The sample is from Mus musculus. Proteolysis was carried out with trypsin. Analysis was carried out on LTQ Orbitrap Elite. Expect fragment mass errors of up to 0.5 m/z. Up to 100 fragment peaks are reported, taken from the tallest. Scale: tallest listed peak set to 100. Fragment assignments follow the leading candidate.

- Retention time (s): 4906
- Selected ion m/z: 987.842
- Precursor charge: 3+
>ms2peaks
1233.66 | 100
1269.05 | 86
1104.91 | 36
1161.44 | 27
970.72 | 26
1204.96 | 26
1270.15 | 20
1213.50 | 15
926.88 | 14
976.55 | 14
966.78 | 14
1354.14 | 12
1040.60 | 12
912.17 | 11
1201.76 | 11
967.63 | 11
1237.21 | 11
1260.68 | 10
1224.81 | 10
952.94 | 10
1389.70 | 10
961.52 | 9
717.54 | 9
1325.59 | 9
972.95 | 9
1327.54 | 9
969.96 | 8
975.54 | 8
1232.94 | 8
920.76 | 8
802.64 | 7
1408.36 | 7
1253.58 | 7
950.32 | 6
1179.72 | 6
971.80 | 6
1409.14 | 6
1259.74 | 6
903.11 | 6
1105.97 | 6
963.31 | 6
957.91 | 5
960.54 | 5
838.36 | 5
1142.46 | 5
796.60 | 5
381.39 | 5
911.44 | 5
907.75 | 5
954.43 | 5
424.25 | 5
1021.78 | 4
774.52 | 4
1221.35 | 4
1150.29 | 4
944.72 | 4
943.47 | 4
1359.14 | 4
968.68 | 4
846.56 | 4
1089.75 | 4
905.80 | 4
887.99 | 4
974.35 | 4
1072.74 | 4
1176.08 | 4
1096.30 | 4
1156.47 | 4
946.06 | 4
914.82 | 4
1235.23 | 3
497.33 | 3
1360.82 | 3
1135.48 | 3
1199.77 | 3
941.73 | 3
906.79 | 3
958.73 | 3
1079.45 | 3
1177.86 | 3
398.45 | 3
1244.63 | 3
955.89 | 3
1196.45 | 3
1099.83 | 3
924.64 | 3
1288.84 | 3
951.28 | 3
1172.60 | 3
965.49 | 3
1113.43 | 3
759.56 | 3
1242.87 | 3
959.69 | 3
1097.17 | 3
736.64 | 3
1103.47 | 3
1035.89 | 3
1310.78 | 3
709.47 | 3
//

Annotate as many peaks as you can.
y(3) +NYK 424.25
y(11)++ 717.54
y(16)++ 975.54
y(18)++ +EE 1104.91
y(19)++ +L 1161.44
y(20)++ +S 1204.96
y(22)++ +AG 1269.05
y(23)++ +L 1325.59
y(24)++ +G 1354.14
y(25)+++ +A 926.88
b(6) 497.33
b(23)++ 1213.50
y(16)-H2O++ 966.78
b(24)-H2O++ or y(10)-NH3 1260.68

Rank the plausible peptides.
LAAGLAGSLEEQM(+15.99)AGLRQQEQNIINYK
Probability: 0.99

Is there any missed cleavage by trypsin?
The number of missed sites is 1: after R17.